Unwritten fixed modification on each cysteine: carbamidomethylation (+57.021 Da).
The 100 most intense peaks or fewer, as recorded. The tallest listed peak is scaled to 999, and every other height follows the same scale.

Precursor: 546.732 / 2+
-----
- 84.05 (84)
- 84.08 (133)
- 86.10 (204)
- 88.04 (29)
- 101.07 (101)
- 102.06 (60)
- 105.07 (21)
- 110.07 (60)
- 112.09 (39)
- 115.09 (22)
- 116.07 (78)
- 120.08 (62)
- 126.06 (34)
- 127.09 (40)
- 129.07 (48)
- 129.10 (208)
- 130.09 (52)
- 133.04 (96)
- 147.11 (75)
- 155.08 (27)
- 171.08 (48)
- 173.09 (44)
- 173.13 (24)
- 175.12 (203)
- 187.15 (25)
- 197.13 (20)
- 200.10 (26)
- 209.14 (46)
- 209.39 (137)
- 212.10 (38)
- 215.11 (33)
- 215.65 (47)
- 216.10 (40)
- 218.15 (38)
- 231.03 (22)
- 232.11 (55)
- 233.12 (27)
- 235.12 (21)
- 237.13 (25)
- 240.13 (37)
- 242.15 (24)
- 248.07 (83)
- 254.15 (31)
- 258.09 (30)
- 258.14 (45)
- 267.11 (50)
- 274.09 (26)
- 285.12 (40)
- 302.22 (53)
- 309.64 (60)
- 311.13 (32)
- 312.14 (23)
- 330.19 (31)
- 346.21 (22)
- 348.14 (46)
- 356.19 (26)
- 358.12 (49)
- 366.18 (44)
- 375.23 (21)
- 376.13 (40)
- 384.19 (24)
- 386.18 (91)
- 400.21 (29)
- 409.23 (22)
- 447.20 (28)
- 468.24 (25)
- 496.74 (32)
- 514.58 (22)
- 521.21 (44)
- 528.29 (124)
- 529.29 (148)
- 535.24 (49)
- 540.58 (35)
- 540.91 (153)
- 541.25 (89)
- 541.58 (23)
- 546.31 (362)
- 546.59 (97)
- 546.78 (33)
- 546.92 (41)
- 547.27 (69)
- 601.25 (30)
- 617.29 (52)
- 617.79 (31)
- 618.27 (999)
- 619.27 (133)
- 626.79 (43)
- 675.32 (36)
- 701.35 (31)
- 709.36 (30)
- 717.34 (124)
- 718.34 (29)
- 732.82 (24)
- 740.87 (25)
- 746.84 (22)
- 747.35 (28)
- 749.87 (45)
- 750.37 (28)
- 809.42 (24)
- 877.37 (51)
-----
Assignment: AGSCVPCADR [99%]
Molecular formula: C41H69N15O16S2 | Explained intensity: 33% | Backbone bonds with an ion: 6 of 9 | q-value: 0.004 | Observed mass: 1091.449 Da | Cleavage: one end was not made by the enzyme | Residues the ladder does not order: A1-G2, C7-D9
Annotated peaks: 88.04 immonium D, 101.07 a2, 112.09 immonium R-NH3, 129.07 b2, 133.04 immonium C(cam), 175.12 y1, 216.10 b3, 309.64 y5++, 348.14 a4, 358.12 b4-H2O, 376.13 b4, 521.21 y4, 601.25 y5-NH3, 618.27 y5, 619.27 y5 isotope, 717.34 y6, 718.34 y6 isotope, 877.37 y7

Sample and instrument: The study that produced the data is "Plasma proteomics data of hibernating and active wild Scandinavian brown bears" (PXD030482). Species of origin: Ursus arctos arctos. The sample: material: blood plasma (EDTA); extract: 50K MWCO filter permeate. The proteins had been digested by trypsin. Spectra from Q Exactive HF, fragmentation method HCD.